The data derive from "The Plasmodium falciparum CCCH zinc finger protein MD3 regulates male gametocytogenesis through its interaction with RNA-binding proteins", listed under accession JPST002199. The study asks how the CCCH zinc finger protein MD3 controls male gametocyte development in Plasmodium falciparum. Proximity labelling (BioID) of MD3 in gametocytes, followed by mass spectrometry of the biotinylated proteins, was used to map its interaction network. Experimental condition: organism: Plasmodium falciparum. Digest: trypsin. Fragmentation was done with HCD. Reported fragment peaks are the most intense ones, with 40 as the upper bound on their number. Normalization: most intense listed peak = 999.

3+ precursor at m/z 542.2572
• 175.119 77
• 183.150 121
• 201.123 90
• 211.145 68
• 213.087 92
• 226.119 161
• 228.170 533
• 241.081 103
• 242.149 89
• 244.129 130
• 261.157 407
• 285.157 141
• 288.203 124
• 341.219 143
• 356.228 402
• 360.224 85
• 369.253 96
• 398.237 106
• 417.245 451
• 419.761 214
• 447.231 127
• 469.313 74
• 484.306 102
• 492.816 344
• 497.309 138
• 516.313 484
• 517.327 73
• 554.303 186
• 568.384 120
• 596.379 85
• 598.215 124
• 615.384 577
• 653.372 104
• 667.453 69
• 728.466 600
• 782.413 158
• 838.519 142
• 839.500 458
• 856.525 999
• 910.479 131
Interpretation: QEDNEVQEVHEIR 99%
Molecular formula: C66H105N21O27
Theoretical neutral mass: 1623.7489 Da
Explained intensity: 18%
Bond coverage: 7 of 12
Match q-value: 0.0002
Observed mass: 1623.750 Da
Residues whose order the peaks leave open: Q1-V6
Ions assigned:
• 175.119 77 = y1
• 183.150 121 = n/a
• 201.123 90 = n/a
• 211.145 68 = n/a
• 213.087 92 = n/a
• 226.119 161 = n/a
• 228.170 533 = n/a
• 241.081 103 = b2-NH3
• 242.149 89 = n/a
• 244.129 130 = n/a
• 261.157 407 = n/a
• 285.157 141 = n/a
• 288.203 124 = y2
• 341.219 143 = n/a
• 356.228 402 = n/a
• 360.224 85 = n/a
• 369.253 96 = n/a
• 398.237 106 = n/a
• 417.245 451 = y3
• 419.761 214 = n/a
• 447.231 127 = y7-NH3++
• 469.313 74 = n/a
• 484.306 102 = n/a
• 492.816 344 = n/a
• 497.309 138 = n/a
• 516.313 484 = n/a
• 517.327 73 = n/a
• 554.303 186 = y4
• 568.384 120 = n/a
• 596.379 85 = n/a
• 598.215 124 = b5-H2O
• 615.384 577 = n/a
• 653.372 104 = y5
• 667.453 69 = n/a
• 728.466 600 = n/a
• 782.413 158 = y6
• 838.519 142 = n/a
• 839.500 458 = n/a
• 856.525 999 = n/a
• 910.479 131 = y7